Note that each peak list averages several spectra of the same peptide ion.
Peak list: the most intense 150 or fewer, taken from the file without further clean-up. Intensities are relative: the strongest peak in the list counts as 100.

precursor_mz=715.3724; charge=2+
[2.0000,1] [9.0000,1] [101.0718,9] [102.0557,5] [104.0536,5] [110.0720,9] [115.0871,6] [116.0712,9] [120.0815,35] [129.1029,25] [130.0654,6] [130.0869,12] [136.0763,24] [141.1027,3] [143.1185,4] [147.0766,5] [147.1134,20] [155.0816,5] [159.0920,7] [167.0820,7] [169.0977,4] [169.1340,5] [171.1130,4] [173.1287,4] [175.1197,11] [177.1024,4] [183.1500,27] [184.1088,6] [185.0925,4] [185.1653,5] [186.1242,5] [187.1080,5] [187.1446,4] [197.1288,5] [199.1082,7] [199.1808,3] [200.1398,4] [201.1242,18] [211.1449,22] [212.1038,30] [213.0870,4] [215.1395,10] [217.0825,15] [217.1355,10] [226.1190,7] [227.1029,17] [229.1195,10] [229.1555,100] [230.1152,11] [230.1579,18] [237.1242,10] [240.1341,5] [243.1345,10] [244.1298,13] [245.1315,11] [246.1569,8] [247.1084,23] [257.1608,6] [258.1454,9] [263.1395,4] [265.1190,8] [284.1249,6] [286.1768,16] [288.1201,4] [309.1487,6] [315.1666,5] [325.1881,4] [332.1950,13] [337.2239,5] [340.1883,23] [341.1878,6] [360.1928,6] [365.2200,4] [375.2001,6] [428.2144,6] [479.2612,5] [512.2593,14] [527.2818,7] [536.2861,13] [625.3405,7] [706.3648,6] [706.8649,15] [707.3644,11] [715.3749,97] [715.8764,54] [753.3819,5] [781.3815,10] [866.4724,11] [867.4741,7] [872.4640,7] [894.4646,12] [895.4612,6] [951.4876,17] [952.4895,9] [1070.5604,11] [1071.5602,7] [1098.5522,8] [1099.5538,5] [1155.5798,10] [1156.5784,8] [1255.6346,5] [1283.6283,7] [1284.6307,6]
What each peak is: y1 +K (147.1134), y3 +GQ (332.1950), y4 +F (479.2612), y5 +G (536.2861), y6(2+) +L (325.1881), b6 (781.3815), b7 +L (894.4646), b8 +G (951.4876), b9 +F (1098.5522), b10 +G (1155.5798), b11 +Q (1283.6283), y1-18 (129.1029), y1-17 (130.0869), y2-18 (257.1608), y2-17 (258.1454), y3-17 (315.1666), y11-18 (1255.6346), a6 (753.3819), a7 (866.4724), a9 (1070.5604), p-18(2+) (706.3648), p-17(2+) (706.8649), p(2+) (715.3749), internal LGFG (375.2001), imm(Q) (101.0718), imm(F) (120.0815), imm(W) (159.0920), p-17(2+)+i (707.3644), p(2+)+i (715.8764), a7+i (867.4741), b7+i (895.4612), b8+i (952.4895), a9+i (1071.5602), b9+i (1099.5538), b10+i (1156.5784), b11+i (1284.6307)
Peptide call: RGFFSWLGFGQK 0.99
Chemical formula: C70H96N18O15; Explained intensity: 43%; From protein: Signal recognition particle receptor FtsY (ftsY, P10121); Position in protein: 7-18

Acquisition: The sample material stems from Escherichia coli. Fragment ions were generated by HCD.